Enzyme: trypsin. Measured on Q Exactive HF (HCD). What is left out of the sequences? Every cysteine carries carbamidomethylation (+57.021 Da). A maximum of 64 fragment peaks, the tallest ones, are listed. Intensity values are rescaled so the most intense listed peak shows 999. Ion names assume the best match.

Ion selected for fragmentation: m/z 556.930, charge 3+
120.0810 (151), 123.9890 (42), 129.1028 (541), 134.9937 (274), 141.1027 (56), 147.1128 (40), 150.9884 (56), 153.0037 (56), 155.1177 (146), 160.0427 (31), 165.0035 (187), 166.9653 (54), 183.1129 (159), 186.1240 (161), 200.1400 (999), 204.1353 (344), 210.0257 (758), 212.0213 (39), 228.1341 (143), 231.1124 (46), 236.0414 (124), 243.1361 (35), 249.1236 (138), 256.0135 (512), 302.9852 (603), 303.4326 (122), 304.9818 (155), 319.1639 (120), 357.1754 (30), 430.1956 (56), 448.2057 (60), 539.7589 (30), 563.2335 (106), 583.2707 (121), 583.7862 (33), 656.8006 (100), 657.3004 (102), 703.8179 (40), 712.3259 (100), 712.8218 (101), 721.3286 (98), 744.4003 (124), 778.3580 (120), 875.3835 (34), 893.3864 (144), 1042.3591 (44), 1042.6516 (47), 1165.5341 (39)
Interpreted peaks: [(147.1128, "y1"), (204.1353, "y2"), (319.1639, "y3"), (448.2057, "y4"), (563.2335, "y5"), (778.3580, "y7"), (893.3864, "y8"), (539.7589, "y10++"), (1165.5341, "y11"), (583.2707, "y11++"), (656.8006, "y12++"), (721.3286, "y13++"), (228.1341, "b2"), (357.1754, "b3"), (129.1028, "y1-H2O"), (186.1240, "y2-H2O"), (430.1956, "y4-H2O"), (875.3835, "y8-H2O"), (712.3259, "y13-H2O++"), (712.8218, "y13-NH3++"), (200.1400, "a2"), (120.0810, "immonium F"), (657.3004, "y12++ iso1")]
Match: NIEFSGKDSKDEDGK (firm, 99%)
Mods: none | Elemental formula: C69H109N19O29 | Intensity explained: 49% | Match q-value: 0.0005 | Order not shown by the fragments: N1-I2, G6-K7, S9-K10